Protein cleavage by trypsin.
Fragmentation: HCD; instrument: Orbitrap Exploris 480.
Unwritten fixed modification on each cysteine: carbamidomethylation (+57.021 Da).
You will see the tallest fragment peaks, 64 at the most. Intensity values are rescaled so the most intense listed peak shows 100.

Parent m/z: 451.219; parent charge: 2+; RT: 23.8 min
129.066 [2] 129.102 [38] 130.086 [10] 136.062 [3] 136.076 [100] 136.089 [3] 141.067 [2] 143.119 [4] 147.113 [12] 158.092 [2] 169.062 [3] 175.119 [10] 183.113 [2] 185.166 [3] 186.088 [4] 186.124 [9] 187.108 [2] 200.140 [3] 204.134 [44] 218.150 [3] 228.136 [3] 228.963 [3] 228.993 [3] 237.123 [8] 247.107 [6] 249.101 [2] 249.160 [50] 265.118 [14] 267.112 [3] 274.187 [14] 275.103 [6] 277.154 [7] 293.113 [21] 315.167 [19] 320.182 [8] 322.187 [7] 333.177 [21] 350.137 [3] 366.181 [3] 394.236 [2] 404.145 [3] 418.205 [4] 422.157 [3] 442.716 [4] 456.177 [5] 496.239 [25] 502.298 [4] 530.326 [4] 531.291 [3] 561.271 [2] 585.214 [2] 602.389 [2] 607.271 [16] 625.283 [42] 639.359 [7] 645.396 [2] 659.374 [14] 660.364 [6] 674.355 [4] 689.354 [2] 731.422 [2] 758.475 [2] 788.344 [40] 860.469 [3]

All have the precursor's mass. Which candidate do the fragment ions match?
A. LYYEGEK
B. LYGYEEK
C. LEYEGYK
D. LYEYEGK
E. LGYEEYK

Candidate D. Matching the b and y ions to the spectrum gives 5 for A, 4 for B, 3 for C, 7 for D and 2 for E.

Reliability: 99%
Peaks accounted for: y1-H2O = 129.10, y1-NH3 = 130.09, immonium Y = 136.08, y1 = 147.11, y2-H2O = 186.12, y2-NH3 = 187.11, y2 = 204.13, a2 = 249.16, int YE-CO = 265.12, int YE-H2O = 275.10, b2 = 277.15, int YE = 293.11, y3-H2O = 315.17, y3 = 333.18, int YEG = 350.14, int EYE-H2O = 404.15, int EYE = 422.16, int YEY = 456.18, y4 = 496.24, y5-H2O = 607.27, y5 = 625.28, y6 = 788.34